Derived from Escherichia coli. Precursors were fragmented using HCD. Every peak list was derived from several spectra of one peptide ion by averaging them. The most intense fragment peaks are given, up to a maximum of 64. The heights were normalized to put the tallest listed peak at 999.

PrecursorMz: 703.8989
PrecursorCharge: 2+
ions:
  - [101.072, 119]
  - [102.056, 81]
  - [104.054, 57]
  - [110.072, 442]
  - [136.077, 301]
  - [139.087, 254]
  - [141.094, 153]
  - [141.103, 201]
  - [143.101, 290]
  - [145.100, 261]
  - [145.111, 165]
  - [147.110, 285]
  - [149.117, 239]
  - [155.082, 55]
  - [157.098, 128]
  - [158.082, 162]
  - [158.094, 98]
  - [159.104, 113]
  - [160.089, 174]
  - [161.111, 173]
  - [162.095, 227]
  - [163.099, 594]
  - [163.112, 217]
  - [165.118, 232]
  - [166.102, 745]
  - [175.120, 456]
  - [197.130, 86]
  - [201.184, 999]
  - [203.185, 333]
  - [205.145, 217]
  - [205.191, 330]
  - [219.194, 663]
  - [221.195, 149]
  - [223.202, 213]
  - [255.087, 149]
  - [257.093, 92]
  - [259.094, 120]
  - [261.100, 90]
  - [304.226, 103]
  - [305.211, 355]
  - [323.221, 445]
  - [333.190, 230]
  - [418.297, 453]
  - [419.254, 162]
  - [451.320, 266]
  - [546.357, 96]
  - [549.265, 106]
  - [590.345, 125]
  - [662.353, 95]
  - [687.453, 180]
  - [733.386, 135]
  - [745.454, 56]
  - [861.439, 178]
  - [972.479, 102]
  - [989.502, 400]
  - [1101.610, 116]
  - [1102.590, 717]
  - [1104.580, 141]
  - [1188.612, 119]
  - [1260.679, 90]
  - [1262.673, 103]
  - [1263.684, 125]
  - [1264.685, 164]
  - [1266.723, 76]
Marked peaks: immonium Q (101.072), immonium E (102.056), y1-NH3 (158.094), y1 (175.120), cleaved tag (305.211), y3 (333.190), b1 (418.297), b2 (546.357), y5 (549.265), y6 (662.353), y7 (733.386), b4 (745.454), y8 (861.439), y9-NH3 (972.479), y9 (989.502)
Potential peptides:
1) [iTRAQ8plex]-LQQALSETGR	very high
PTMs: an iTRAQ 8-plex tag on the N-terminus
Molecular formula: C52[13C]7H103N18[15N]O20
Calculated mass: 1405.7832 Da
Intensity explained: 20%
Species: Escherichia coli